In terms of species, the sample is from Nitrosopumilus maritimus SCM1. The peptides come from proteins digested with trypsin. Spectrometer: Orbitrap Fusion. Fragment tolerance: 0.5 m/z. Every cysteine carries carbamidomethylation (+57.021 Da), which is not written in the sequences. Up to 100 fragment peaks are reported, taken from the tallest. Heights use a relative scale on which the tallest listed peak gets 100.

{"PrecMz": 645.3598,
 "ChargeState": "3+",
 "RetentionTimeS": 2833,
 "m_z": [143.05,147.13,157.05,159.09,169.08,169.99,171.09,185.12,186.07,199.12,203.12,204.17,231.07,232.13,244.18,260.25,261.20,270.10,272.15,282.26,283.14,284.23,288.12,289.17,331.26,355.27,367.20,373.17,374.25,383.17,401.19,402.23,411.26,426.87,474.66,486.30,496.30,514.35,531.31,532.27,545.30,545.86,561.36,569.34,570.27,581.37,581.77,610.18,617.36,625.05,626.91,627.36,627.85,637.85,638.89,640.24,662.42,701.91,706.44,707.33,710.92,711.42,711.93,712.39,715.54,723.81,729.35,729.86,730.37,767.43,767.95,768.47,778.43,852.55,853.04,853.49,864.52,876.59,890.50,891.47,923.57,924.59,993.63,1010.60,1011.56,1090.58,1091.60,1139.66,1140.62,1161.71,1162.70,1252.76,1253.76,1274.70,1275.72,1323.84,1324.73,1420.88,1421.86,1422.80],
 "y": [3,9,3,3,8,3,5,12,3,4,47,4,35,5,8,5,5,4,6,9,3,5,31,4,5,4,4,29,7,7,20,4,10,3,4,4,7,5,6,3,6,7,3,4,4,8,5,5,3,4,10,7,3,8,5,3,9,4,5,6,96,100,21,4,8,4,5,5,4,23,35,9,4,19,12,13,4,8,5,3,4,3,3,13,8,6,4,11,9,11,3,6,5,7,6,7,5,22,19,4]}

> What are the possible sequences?
TEGIIPALESAHAIAEAIK
Confidence in the match: 99%
Close rivals: none found

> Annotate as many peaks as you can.
- 147.13: y1
- 203.12: a2
- 231.07: b2
- 270.10: b3-18
- 288.12: b3
- 331.26: y3
- 373.17: a4
- 383.17: b4-18
- 401.19: b4
- 402.23: b4 M+1
- 496.30: b5-18
- 531.31: y5
- 626.91: y12(2+)
- 662.42: y13(2+)
- 710.92: y14(2+)
- 715.54: y7
- 767.43: y15(2+)
- 852.55: y8
- 923.57: y9
- 1010.60: y10
- 1139.66: y11
- 1140.62: y11 M+1
- 1252.76: y12
- 1253.76: y12 M+1
- 1323.84: y13
- 1324.73: y13 M+1
- 1420.88: y14
- 1421.86: y14 M+1